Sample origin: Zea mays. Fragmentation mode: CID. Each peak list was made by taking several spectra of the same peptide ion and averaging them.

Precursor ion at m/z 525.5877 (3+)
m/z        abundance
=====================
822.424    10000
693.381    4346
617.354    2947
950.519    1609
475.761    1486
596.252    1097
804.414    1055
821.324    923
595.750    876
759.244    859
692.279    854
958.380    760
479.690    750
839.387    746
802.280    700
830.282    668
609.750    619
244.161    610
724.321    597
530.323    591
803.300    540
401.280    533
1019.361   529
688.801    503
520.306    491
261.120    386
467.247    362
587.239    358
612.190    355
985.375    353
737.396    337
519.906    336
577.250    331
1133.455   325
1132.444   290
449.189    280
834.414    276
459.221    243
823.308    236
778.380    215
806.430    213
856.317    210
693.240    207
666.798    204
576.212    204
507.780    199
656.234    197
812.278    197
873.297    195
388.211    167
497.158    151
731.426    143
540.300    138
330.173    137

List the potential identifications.
KAFDDDEHPYLPK
Conf.: confident
Other candidates: none found

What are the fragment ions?
y2	244.161
b3-NH3	330.173
b8++	479.690
int. DDEH	497.158
prec-NH3+++	519.906
y4	520.306
b5	577.250
b10++	609.750
y5	617.354
b6	692.279
y6-NH3	737.396
b7-H2O	803.300
b7	821.324
b8	958.380

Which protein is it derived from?
Asparagine synthetase [glutamine-hydrolyzing] (ASN1, P49094), residues 431 to 443.

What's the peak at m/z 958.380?
The m/z 958.380 peak is b8, meaning the first 8 residues (KAFDDDEH), charge 1+.

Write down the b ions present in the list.
b5, b6, b7, b8 and b10.

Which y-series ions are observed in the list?
y2, y4 and y5.